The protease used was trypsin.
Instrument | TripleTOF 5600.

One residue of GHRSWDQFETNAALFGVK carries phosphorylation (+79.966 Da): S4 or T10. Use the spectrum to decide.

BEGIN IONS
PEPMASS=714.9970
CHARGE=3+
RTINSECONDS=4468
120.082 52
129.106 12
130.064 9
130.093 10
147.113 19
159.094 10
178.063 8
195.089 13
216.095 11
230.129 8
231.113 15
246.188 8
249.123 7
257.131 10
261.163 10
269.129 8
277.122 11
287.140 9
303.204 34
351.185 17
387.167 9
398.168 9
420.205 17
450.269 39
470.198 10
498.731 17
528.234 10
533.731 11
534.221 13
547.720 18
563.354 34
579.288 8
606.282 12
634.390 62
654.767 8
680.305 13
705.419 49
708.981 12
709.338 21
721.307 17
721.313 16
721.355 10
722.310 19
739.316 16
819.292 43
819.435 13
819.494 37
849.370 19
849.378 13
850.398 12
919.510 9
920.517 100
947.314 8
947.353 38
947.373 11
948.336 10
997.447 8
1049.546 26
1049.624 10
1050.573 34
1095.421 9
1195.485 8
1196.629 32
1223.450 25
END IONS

The modification is placed on S4, which gives GHRS[Phospho]WDQFETNAALFGVK. There is a fit between b6 at 819.292, y9 at 920.517 and b7 at 947.353 and S4, and none between b6 at 819.292, y9 at 920.517 and b7 at 947.353 and T10.

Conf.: 0.99
Peak annotations: 920.517 [y9]; 634.390 [y6]; 120.082 [Imm-F]; 705.419 [y7]; 819.292 [b6]; 450.269 [y4]; 947.353 [b7]; 563.354 [y5]; 303.204 [y3]; 1196.629 [y11]; 1049.546 [y10]; 1223.450 [b9]; 147.113 [y1]; 547.720 [b8++]; 351.185 [b3]; 420.205 [b4-H3PO4]; 498.731 [b8-H3PO4++]; 721.313 [b6-H3PO4]; 849.378 [b7-H3PO4]; 195.089 [b2]; 606.282 [b5-H3PO4]; 708.981 [p-H2O+++]; 216.095 [TN internal]; 159.094 [Imm-W]